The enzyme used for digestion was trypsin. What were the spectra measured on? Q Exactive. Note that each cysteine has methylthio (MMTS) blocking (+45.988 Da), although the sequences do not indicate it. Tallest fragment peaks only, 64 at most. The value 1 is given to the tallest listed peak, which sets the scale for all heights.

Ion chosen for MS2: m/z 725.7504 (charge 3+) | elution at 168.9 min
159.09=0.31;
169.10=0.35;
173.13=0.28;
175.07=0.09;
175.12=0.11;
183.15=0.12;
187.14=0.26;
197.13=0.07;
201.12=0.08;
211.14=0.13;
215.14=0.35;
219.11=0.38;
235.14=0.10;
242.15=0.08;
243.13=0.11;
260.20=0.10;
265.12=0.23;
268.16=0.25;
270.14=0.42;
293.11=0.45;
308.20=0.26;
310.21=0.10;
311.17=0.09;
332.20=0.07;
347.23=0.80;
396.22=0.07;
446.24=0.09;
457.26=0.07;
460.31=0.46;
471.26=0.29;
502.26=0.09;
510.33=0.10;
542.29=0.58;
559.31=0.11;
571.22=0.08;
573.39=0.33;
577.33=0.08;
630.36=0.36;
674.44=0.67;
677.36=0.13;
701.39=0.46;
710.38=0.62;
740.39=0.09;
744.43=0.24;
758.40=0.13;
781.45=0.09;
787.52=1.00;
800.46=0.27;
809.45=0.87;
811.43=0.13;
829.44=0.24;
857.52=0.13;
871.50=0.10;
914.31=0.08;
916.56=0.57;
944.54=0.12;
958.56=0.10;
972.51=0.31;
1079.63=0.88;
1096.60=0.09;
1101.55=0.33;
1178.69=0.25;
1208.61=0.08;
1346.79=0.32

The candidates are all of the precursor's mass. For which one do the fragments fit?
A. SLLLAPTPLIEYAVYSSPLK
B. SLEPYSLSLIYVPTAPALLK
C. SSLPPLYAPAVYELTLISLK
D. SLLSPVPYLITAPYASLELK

Answer: C

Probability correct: 99%
Peak identities:
mz,ion
260.20,y2
347.23,y3
460.31,y4
573.39,y5
674.44,y6
787.52,y7
916.56,y8
1079.63,y9
1178.69,y10
1346.79,y12
944.54,y17^2
175.07,b2
758.40,b7
829.44,b8
1096.60,b11
270.14,b3-18
577.33,b6-18
740.39,b7-18
811.43,b8-18
169.10,internal AP
173.13,internal SL-28
183.15,internal LP-28
187.14,internal LT-28
197.13,internal LT-18
201.12,internal SL
211.14,internal LP
215.14,internal LT
243.13,internal EL
265.12,internal YE-28
268.16,internal PAV
293.11,internal YE
308.20,internal LPP
457.26,internal ELTL
471.26,internal PPLY
542.29,internal PPLYA